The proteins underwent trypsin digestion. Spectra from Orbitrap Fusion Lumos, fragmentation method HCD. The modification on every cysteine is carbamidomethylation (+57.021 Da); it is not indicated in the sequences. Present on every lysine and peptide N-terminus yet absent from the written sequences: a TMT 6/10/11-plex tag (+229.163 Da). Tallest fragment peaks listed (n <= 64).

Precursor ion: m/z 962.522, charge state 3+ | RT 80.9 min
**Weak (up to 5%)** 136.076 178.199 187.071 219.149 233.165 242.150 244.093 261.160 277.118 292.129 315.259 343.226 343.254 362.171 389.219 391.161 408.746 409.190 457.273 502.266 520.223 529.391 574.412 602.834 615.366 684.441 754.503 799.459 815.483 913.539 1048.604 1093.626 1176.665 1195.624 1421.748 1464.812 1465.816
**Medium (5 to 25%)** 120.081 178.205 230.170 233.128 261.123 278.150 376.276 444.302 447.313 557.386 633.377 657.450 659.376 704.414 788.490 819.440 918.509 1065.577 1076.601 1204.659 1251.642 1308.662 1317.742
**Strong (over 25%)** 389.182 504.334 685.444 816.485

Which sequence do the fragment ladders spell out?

Precursor m/z 962.522, charge 3+, neutral mass 2884.544 Da.

Reading the y ions from the C-terminus, with water plus a proton (19.018) as the start:
y1 376.276: +357.258 = K(+229.16)
y2 447.313: +71.037 = A
y3 504.334: +57.021 = G
y4 633.377: +129.043 = E
y5 704.414: +71.037 = A
y6 819.440: +115.026 = D
y7 918.509: +99.069 = V
y8 1065.577: +147.068 = F
y 1251.642: +186.065 = a gap (could be W, or A + D, or E + G, in either order)
y 1308.662: +57.020 = G
y 1421.748: +113.086 = L/I
MH+ - last y ion: 1463.80 = residues left unassigned

Stepping through the b ions from the N-terminus, beginning from a proton (1.007):
b1 343.254: +342.247 = L/I with the terminal +229.16
b2 444.302: +101.048 = T
b3 557.386: +113.084 = L/I
b4 685.444: +128.058 = Q
b5 816.485: +131.041 = M
b6 913.539: +97.054 = P
b7 1076.601: +163.062 = Y
b8 1204.659: +128.058 = Q
b9 1317.742: +113.083 = L/I
b10 1464.812: +147.070 = F

That gives LTLQMPYQLFLG(186.065 Da)FVDAEGAK; these steps do not settle the rest. Any L could be I.

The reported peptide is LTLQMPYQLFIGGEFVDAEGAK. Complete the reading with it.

- GE: calculated 186.064, observed 186.065
The whole peptide comes to 2884.545 Da, against 2884.544 measured.

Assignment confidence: high
Assignments: 816.49: b5 | 685.44: b4 | 389.18: internal PYQ | 504.33: y3 | 819.44: y6 | 704.41: y5 | 376.28: y1 | 1204.66: b8 | 1076.60: b7 | 230.17: whole tag | 633.38: y4 | 557.39: b3 | 918.51: y7 | 1308.66: y11 | 233.13: internal PY-CO | 120.08: imm(F) | 261.12: internal PY | 788.49: a5 | 1065.58: y8 | 1317.74: b9 | 444.30: b2 | 447.31: y2 | 1251.64: y10 | 657.45: a4 | 343.25: b1 | 520.22: internal QMPY | 1465.82: b10 isotope | 1421.75: y12 | 233.17: internal LF-CO | 1464.81: b10 | 244.09: internal GGE | 1176.67: a8 | 502.27: internal PYQL | 1048.60: a7 | 242.15: internal LQ | 799.46: b5-NH3 | 136.08: imm(Y) | 529.39: a3 | 261.16: internal LF | 615.37: y4-H2O | 277.12: internal EF | 391.16: internal GGEF | 292.13: internal YQ | 362.17: internal FVD | 315.26: a1 | 187.07: internal GE | 389.22: internal QLF | 913.54: b6